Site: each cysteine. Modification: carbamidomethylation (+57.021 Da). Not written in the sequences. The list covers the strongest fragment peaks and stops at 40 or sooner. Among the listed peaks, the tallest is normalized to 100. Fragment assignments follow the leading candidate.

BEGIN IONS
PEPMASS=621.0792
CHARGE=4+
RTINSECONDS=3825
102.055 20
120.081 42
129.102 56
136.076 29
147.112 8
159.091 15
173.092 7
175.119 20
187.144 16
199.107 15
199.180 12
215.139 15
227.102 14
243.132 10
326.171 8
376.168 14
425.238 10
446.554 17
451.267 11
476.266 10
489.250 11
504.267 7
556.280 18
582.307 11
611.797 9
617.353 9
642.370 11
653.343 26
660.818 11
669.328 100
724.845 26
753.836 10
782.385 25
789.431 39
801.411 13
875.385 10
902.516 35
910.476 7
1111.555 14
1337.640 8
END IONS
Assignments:
* 175.119 = y1
* 451.267 = y3
* 582.307 = y4
* 653.343 = y5
* 782.385 = y6
* 910.476 = y7
* 1111.555 = y9
* 556.280 = y9 2+
* 1337.640 = y11
* 669.328 = y11 2+
* 446.554 = y11 3+
* 173.092 = b2
* 642.370 = b6
* 789.431 = b7
* 902.516 = b8
* 611.797 = y10-H2O 2+
* 660.818 = y11-NH3 2+
* 724.845 = y12-H2O 2+
* 187.144 = int. TL-CO
* 199.107 = int. EP-CO
* 215.139 = int. TL
* 227.102 = int. EP
* 243.132 = int. LE
* 376.168 = int. PMF
* 489.250 = int. PMFL
* 504.267 = int. KPMF
* 102.055 = immonium E
* 120.081 = immonium F
* 136.076 = immonium Y
Best hit: ATLKPMFLLEPESNKEAMYIR
Confidence: 0.99
Modified residues: none | Calculated mass: 2480.2807 Da | Precursor mass error: +2.8 ppm | Cleavages seen: 12 of 20 | Protein's organism: Homo sapiens | Precursor neutral mass: 2480.288 Da

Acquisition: The sample originates from Homo sapiens. Sample details: material: ejaculated spermatozoa. Digestion protease: trypsin. Fragmentation: HCD.